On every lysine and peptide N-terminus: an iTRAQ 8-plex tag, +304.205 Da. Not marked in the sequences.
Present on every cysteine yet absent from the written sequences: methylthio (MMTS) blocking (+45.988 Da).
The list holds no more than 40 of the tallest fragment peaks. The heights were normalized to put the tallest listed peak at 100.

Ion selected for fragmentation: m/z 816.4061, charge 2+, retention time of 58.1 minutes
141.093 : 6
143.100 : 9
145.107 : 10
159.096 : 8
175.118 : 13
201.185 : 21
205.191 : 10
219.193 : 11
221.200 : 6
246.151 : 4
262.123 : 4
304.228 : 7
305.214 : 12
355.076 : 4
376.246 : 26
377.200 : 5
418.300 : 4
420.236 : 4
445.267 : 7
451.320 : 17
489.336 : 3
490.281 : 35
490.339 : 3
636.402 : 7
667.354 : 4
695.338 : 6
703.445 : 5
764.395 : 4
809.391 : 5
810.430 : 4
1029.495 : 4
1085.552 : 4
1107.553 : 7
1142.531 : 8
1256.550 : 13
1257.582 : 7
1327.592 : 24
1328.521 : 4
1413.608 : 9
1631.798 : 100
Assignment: ACGLNFADLMAR 99%
PTMs: only the fixed ones
Formula: C62[13C]7H114N19[15N]O19S3
Calculated monoisotopic mass: 1630.7936 Da
Matched intensity: 51%
Bond coverage: 8 of 11
Protein's organism: Homo sapiens
Neutral mass: 1630.798 Da
Order not fixed by the main ion series: G3-L4, F6-D8
Identified fragments: 1631.798 p, 490.281 y4, 376.246 b1, 175.118 y1, 1256.550 y11, 1142.531 b8, 1107.553 y10, 695.338 b4, 377.200 y3, 809.391 b5, 246.151 y2, 667.354 a4

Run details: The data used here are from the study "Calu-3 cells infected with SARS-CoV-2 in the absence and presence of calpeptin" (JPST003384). The sample analysed here came from Homo sapiens. Experimental condition: strain: Calu-3; material: cells. Digest: trypsin. The data come from TripleTOF 5600.